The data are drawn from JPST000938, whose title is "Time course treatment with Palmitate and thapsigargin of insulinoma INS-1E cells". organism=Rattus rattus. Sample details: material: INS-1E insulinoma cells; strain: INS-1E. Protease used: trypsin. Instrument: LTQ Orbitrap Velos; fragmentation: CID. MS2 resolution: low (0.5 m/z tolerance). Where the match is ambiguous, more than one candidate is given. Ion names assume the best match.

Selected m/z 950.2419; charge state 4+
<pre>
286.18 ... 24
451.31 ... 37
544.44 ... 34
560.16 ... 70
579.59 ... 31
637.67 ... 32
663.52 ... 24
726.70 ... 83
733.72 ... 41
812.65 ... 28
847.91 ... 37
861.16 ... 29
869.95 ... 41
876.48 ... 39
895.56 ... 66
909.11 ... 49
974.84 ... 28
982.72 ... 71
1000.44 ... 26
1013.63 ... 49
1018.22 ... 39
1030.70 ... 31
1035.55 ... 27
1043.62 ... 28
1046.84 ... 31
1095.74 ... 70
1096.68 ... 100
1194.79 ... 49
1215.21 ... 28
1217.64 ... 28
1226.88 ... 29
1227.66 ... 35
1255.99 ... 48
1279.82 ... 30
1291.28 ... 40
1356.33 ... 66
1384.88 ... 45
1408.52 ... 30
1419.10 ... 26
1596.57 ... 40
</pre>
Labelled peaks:
ion	m/z
y(3)	726.70
b(6) or b(15)^2	982.72
b(7)	1095.74
b(20)^2	1255.99
b(21)^2	1291.28
b(16)^2	1018.22
y(1)	451.31
b(2)-18	544.44
y(2)	579.59
y(14)^2	974.84
y(7)	1217.64
b(24)-18^2	1419.10
Likeliest peptide: [iTRAQ8plex]-QESGYLIEEIGDVLLARFDGAEGSW[Dioxidation]FQK[iTRAQ8plex]
ID confidence: 0.35
Other possibilities: something unlisted - 0.65
Measured neutral mass: 3796.938 Da